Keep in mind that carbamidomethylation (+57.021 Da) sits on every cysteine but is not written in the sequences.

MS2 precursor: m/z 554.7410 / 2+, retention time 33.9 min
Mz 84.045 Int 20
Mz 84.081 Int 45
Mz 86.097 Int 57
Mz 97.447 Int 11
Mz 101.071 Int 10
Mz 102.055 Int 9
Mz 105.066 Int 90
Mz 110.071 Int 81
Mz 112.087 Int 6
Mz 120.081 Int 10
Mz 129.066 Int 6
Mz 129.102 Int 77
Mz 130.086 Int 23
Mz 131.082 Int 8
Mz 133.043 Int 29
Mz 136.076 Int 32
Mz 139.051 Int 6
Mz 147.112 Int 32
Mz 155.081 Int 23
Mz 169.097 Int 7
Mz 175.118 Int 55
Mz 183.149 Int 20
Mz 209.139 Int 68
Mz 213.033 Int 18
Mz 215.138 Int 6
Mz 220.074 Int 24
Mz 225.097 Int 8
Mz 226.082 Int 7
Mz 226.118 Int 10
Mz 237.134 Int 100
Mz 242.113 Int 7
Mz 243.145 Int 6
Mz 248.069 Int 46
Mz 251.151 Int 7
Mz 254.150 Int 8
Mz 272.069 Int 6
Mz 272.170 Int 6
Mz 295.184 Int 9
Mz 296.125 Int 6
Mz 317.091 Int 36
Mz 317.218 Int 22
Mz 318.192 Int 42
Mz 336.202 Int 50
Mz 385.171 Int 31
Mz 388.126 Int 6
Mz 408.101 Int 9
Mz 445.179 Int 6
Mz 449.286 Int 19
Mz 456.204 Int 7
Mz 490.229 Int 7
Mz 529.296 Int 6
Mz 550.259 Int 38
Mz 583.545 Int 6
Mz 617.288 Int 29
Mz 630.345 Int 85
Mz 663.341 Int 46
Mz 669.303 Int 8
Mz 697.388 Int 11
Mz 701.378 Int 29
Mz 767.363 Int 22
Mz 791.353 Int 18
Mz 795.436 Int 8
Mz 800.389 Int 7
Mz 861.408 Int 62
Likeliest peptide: SCCAPSEAVK
Certainty: very strong
Theoretical neutral mass: 1107.4689 Da; Error: -1.3 ppm; Backbone bonds with an ion: 5 of 9; Protein: Nischarin (Nisch, Q80TM9); Protein positions: 893-902; Species: Mus musculus; Precursor neutral mass: 1107.467 Da
Interpreted peaks:
84.045: imm E-H2O
84.081: imm K-NH3
102.055: imm E
129.102: y1-H2O
130.086: y1-NH3
133.043: imm C(cam)
147.112: y1
220.074: a2
248.069: b2
317.218: y3
385.171: int APSE
408.101: b3
630.345: y6
701.378: y7
861.408: y8

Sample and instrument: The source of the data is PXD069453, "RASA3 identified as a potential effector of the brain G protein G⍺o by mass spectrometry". Taxon: Mus musculus. Sample conditions: material: whole brain lysate immunoprecipitate; treatment: anti-Gαo IP, GDP; dose: 100 µM nucleotide; extract: gel plug in-gel tryptic digest. Digestion enzyme: trypsin. The measurements used Q Exactive Plus as the mass spectrometer and HCD for fragmentation.